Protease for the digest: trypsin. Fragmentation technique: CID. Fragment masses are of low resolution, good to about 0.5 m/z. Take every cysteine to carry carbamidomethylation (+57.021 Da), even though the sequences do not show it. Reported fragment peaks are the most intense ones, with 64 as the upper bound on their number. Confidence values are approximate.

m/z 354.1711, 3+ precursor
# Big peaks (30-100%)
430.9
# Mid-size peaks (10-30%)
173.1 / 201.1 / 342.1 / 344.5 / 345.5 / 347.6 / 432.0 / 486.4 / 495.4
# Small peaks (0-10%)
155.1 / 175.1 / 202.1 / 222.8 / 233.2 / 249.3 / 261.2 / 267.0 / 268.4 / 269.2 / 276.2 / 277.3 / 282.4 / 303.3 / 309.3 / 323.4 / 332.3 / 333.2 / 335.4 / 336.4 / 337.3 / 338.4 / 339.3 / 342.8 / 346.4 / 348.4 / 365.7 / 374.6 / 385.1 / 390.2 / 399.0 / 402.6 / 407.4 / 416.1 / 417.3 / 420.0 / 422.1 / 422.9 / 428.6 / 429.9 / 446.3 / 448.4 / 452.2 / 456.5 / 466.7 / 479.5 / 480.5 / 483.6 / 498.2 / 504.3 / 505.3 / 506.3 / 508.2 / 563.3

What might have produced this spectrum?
{"AECHFIQR": "99%"}

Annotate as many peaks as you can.
303.3 y2; 416.1 y3; 430.9 y6^2+; 495.4 y7^2+; 201.1 b2; 486.4 y7-18^2+; 173.1 a2; 348.4 prec-18^3+; 417.3 y3 M+1

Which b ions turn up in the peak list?
b2.